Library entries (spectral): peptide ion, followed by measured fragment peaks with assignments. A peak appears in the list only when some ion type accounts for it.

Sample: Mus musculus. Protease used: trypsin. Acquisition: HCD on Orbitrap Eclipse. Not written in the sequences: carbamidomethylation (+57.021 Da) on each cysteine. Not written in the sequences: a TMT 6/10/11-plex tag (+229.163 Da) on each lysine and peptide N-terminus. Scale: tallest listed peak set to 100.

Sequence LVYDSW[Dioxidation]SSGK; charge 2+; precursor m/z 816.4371
```text
136.0757 -- 3 = imm(Y)
230.1700 -- 100 = whole tag
251.1026 -- 1 = int YD-CO
279.0973 -- 3 = int YD
288.0974 -- 1 = int SW[Dioxidation]-H2O
306.1078 -- 1 = int SW[Dioxidation]
315.2591 -- 23 = a1
343.2540 -- 38 = b1
366.1293 -- 2 = int YDS
376.2755 -- 16 = y1
378.1651 -- 1 = int VYD
414.3275 -- 6 = a2
433.2968 -- 9 = y2
442.3223 -- 18 = b2
520.3286 -- 7 = y3
577.3912 -- 2 = a3
589.3499 -- 1 = y4-H2O
605.3854 -- 6 = b3
607.3605 -- 17 = y4
720.4120 -- 20 = b4
779.4487 -- 2 = a5
789.4331 -- 2 = b5-H2O
807.4413 -- 6 = b5
825.4313 -- 2 = y5
894.4512 -- 2 = y6-H2O
912.4604 -- 8 = y6
1007.5005 -- 1 = b6-H2O
1025.5115 -- 4 = b6
1027.4872 -- 3 = y7
1190.5514 -- 3 = y8
1289.6156 -- 2 = y9
```
Confidence in the match: 0.90